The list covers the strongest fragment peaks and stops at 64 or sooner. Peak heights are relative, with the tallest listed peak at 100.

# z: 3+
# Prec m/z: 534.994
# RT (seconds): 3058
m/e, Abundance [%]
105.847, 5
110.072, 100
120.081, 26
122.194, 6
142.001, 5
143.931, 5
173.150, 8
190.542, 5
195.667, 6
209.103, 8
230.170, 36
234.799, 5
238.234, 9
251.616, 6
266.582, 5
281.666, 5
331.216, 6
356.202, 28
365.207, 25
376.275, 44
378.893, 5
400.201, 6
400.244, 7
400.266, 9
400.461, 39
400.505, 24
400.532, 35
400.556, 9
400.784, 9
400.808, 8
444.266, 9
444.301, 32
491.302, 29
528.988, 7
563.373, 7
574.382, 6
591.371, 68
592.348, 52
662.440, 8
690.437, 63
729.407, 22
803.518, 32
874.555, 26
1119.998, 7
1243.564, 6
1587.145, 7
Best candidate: (tmt)-TLFVLAHTDK(tmt)
Estimated confidence: secure, 99%
Share of listed intensity explained: 70%; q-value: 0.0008; Observed mass: 1601.960 Da; Order taken from the database: none
Fragment ions:
| m/z | ion |
|---|---|
| 110.072 | imm. H |
| 591.371 | b3 |
| 690.437 | b4 |
| 592.348 | y3 |
| 376.275 | y1 |
| 230.170 | tag ion |
| 803.518 | b5 |
| 444.301 | b2 |
| 491.302 | y2 |
| 356.202 | y4-H2O++ |
| 874.555 | b6 |
| 120.081 | imm. F |
| 365.207 | y4++ |
| 729.407 | y4 |
| 662.440 | a4 |
| 209.103 | int(AH) |
| 563.373 | a3 |
| 528.988 | precursor-H2O+++ |
| 331.216 | b1 |

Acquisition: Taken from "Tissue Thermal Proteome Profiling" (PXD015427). This one is from Rattus norvegicus. Enzymatic digestion was performed using trypsin. Which instrument and fragmentation? Q Exactive and HCD.